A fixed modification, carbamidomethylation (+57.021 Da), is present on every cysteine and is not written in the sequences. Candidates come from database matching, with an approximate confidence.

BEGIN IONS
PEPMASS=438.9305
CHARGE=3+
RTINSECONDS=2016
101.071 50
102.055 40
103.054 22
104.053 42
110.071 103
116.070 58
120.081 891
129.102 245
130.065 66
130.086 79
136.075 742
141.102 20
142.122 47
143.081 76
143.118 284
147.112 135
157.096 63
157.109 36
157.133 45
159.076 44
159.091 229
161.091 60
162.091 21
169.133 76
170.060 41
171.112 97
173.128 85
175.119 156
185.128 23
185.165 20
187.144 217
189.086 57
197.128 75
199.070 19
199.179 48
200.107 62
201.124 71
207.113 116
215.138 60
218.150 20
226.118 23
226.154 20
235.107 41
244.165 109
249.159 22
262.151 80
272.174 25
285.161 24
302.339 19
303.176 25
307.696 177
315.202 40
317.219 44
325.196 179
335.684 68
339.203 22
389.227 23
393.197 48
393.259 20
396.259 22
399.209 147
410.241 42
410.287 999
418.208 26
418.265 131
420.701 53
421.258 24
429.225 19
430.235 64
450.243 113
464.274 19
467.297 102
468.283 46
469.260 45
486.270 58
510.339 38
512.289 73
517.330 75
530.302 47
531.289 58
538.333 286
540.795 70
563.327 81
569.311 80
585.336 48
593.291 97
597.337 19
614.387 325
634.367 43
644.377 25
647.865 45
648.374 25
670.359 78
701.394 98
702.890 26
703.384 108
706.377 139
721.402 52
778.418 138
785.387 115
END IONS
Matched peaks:
y1 +K 147.11
y3 +GI 317.22
y4 +T 418.27
y5 +V 517.33
y6 +P 614.39
y6^2 307.70
y7^2 +Y 389.23
b4 396.26
b5 +A 467.30
b6 +A 538.33
b7 +Y 701.39
y1-H2O 129.10
y1-NH3 130.09
y4-NH3^2 201.12
a6 510.34
GPLA internal 339.20
PVTGI internal 468.28
imm(Y) 136.08
Possible peptides:
* KGPLAAYPVTGIK: firm, 99%
Mods: none
Elemental formula: C62H103N15O16
Monoisotopic mass: 1313.7707 Da
Error: -0.8 ppm
Intensity explained: 27%
Bonds covered: 8 of 12
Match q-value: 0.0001
Order taken from the database: K1-L4, G11-I12

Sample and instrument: Enzyme: trypsin.